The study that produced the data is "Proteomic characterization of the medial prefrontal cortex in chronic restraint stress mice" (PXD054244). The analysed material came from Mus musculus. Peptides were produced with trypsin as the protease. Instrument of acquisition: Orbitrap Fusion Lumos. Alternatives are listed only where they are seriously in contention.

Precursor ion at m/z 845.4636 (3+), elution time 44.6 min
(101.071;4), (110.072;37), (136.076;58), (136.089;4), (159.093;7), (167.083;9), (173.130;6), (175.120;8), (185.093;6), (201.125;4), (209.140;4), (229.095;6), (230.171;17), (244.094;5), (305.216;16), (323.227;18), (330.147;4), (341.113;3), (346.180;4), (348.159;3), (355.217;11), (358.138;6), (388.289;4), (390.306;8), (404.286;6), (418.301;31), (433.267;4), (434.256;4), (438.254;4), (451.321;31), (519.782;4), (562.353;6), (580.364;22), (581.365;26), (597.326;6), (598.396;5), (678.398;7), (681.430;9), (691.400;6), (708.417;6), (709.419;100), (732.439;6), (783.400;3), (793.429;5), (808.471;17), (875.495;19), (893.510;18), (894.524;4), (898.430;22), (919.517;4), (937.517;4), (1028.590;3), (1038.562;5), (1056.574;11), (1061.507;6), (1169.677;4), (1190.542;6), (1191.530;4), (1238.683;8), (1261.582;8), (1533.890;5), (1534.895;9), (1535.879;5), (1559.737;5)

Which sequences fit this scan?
{"(+304.21)-IYQPSYLSINNEVEEK(+304.21)": "99%"}

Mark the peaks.
Imm-Q 101.071; Imm-Y 136.076; internal PS-H2O 167.083; internal LS-CO 173.130; internal PS 185.093; internal LS 201.125; internal NN 229.095; internal NE 244.094; cleaved tag 305.216; internal PSY-H2O 330.147; internal PSY 348.159; internal NNE 358.138; a1 390.306; b1 418.301; y1 451.321; y2-H2O 562.353; y2 580.364; b2 581.365; a3 681.430; b3-H2O 691.400; b3 709.419; y4 808.471; b5-H2O 875.495; b5 893.510; y5-H2O 919.517; y5 937.517; b6-H2O 1038.562; b6 1056.574; b8-H2O 1238.683

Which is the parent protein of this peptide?
Mitogen-activated protein kinase kinase kinase 5 (Map3k5, O35099), residues 576 to 591.

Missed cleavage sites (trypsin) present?
None present.

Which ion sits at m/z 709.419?
The ion b3 gives the peak at m/z 709.419; it corresponds to the first 3 residues (IYQ), charge 1+.